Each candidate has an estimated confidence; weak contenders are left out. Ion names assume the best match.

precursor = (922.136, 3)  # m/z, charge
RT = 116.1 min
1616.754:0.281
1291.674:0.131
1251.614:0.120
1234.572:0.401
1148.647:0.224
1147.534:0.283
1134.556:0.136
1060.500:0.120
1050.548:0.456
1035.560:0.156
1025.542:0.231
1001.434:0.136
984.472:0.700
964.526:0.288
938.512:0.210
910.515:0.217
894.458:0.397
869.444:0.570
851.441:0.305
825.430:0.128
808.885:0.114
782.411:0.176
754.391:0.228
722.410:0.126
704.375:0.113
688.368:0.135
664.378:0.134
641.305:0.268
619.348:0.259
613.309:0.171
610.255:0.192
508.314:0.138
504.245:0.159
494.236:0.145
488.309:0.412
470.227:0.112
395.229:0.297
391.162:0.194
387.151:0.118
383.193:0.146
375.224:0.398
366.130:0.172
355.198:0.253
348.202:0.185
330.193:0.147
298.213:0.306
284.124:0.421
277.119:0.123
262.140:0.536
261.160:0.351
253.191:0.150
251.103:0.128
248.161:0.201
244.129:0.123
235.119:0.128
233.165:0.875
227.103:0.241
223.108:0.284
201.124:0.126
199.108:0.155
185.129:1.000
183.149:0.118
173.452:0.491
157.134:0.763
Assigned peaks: y2 262.14; y3 375.22; y4 488.31; y5 619.35; y6 782.41; y7 869.44; y8 984.47; y9 1147.53; y10 1234.57; y14 1616.75; y14(2+) 808.89; b2 185.13; b3 298.21; b6 688.37; b8 938.51; b9 1035.56; b10 1148.65; y2-H2O 244.13; y6-NH3(2+) 383.19; y7-H2O 851.44; a2 157.13; a8 910.52; internal-PE-CO 199.11; internal-SY-CO 223.11; internal-PE 227.10; internal-LF-CO 233.17; internal-HP 235.12; internal-SY 251.10; internal-LF 261.16; internal-FE 277.12; internal-PEG 284.12; internal-IHP 348.20; internal-SYN[+0.9840] 366.13; internal-FEN 391.16; internal-PEGVS 470.23; internal-ENIH 494.24; internal-LFEN 504.25
Best match: LALFENIHPIPEGVSYN[+0.9840]SYMLLDK
Confidence in the match: 0.99
PTMs: deamidation on N17
Chemical formula: C128H194N28O38S
Calculated monoisotopic mass: 2763.3830 Da
Matched intensity: 68%
Cleavages seen: 15 of 23
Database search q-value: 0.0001
Protein: Metallo-beta-lactamase domain protein (HMPREF0397_1186, D5RDA1)
Neutral mass: 2763.386 Da
Residues the ladder does not order: L1-A2, F4-N6, I7-H8, P11-V14, D23-K24

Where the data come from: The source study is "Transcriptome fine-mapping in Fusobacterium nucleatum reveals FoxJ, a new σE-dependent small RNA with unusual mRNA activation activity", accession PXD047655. In terms of species, the sample is from Fusobacterium nucleatum subsp. nucleatum ATCC 23726. The proteins had been digested by trypsin. The fragmentation method was HCD, and the measurements were made on Orbitrap Fusion.